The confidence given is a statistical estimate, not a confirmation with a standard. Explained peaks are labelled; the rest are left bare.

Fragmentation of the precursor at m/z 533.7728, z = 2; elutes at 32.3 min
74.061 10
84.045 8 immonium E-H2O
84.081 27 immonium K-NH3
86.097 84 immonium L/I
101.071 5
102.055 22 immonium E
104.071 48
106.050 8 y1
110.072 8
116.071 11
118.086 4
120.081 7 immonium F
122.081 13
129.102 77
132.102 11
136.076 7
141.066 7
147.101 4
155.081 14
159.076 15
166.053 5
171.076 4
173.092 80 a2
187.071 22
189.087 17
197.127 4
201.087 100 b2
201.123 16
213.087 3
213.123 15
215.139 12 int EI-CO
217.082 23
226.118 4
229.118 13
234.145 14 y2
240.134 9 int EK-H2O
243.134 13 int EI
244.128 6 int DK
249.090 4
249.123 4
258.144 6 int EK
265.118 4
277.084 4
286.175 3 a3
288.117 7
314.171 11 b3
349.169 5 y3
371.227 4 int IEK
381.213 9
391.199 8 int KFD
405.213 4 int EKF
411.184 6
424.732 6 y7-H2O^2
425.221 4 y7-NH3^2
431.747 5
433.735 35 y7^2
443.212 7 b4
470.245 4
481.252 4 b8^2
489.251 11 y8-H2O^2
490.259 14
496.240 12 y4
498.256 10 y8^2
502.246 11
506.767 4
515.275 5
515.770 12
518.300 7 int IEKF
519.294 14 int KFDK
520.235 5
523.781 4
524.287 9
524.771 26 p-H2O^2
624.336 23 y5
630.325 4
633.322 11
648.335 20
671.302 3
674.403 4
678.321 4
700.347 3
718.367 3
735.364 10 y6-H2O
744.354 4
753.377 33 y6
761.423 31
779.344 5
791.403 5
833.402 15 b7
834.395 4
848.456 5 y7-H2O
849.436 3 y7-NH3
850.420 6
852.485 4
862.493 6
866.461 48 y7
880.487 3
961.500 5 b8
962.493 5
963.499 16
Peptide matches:
1. AEIEKFDKS 0.99
Mods: none
Theoretical neutral mass: 1065.5342 Da
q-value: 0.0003
Stretches of unproven order: none

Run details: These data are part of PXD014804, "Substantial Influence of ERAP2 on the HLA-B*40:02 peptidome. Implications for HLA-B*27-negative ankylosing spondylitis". The sample originates from Homo sapiens. The sample: strain: HMy2.C1R transfected with HLA-B*40:02; material: B lymphoblastoid cells; extract: HLA class I-bound peptides (W6/32 immunoaffinity, acid elution). No enzymatic digestion preceded the measurement of these peptides. Data were collected with HCD fragmentation on Q Exactive.